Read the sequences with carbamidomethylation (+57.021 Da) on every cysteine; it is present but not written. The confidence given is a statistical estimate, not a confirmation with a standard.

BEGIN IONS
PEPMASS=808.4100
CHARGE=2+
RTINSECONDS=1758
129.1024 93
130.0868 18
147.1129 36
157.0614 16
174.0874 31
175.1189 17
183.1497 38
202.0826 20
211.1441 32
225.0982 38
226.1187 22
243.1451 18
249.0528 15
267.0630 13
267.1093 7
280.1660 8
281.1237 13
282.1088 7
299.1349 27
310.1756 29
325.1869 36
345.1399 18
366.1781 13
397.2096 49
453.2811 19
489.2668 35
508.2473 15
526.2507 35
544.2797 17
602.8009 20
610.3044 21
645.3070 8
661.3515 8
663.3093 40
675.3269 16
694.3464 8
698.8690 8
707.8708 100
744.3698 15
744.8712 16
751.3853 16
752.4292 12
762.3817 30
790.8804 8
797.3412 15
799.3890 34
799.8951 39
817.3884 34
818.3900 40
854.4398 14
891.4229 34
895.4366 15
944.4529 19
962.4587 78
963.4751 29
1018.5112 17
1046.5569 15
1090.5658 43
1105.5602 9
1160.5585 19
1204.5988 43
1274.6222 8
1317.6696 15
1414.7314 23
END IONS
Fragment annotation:
- 147.1129: y1+
- 310.1756: y2+
- 397.2096: y3+
- 526.2507: y4+
- 663.3093: y5+
- 762.3817: y6+
- 891.4229: y7+
- 962.4587: y8+
- 1204.5988: y10+
- 602.8009: y10++
- 1317.6696: y11+
- 1414.7314: y12+
- 707.8708: y12++
- 751.3853: y13++
- 202.0826: b2+
- 299.1349: b3+
- 854.4398: b8+
- 1090.5658: b10+
- 610.3044: b11++
- 129.1024: y1-H2O+
- 130.0868: y1-NH3+
- 645.3070: y5-H2O+
- 744.3698: y6-H2O+
- 944.4529: y8-H2O+
- 698.8690: y12-H2O++
- 281.1237: b3-H2O+
- 282.1088: b3-NH3+
- 508.2473: b5-H2O+
- 174.0874: a2+
- 799.8951: prec-NH3++
- 183.1497: int(PL-CO)
- 211.1441: int(PL)
- 243.1451: int(NK)
- 267.1093: int(HE)
- 325.1869: int(PLN)
- 366.1781: int(EVH)
- 453.2811: int(PLNK)
Match: NSPLNKAEVHESYK (very high)
Elemental formula: C70H110N20O24 | Precursor error: +3.3 ppm | Cleavages seen: 12 of 13 | Protein match: Peroxisomal acyl-coenzyme A oxidase 1 (ACOX1, Q15067) | Protein's organism: Homo sapiens | Order not fixed by the main ion series: N5-K6

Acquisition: Species sampled: Homo sapiens. Proteins were proteolysed with trypsin. These are HCD spectra.